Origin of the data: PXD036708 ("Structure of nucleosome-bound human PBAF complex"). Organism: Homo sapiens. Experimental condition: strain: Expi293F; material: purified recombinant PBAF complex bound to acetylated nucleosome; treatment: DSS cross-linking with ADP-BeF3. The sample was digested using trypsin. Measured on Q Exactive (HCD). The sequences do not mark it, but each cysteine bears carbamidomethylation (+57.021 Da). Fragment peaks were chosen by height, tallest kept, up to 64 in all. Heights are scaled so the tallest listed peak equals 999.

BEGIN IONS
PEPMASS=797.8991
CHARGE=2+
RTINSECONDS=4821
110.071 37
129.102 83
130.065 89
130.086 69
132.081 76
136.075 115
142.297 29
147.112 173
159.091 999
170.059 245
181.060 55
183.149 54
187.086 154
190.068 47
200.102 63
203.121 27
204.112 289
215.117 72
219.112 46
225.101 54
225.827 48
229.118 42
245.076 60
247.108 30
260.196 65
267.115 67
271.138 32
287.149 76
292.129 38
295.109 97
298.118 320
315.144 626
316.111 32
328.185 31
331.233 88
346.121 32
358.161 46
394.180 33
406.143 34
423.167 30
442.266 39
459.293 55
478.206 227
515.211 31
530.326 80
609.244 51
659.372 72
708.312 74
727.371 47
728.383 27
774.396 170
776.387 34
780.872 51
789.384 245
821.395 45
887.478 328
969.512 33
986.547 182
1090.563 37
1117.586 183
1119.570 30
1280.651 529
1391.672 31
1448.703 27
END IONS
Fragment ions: y1 147.112; y2 260.196; y3 331.233; y4 459.293; y5 530.326; y6 659.372; y7 774.396; y8 887.478; y9 986.547; y10 1117.586; y11 1280.651; b2 315.144; b3 478.206; b4 609.244; b5 708.312; b6 821.395; y1-H2O 129.102; y1-NH3 130.086; y4-NH3 442.266; y12-NH3 1391.672; b2-NH3 298.118; a2 287.149; parent-NH3++ 789.384; int(AQ) 200.102; int(LD) 229.118; int(DE) 245.076; int(YM-CO) 267.115; int(AQA) 271.138; int(QY) 292.129; int(YM) 295.109; int(DEA) 316.111; int(VLD) 328.185; int(LDE) 358.161; int(YMV) 394.180; int(QYM) 423.167; imm(Y) 136.075; imm(W) 159.091
Peptide: WQYMVLDEAQALK (prob. 0.99)
Modifications: none
Molecular formula: C73H111N17O21S
Intensity explained: 76%
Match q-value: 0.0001
Measured neutral mass: 1593.784 Da
Residues the ladder does not order: W1-Q2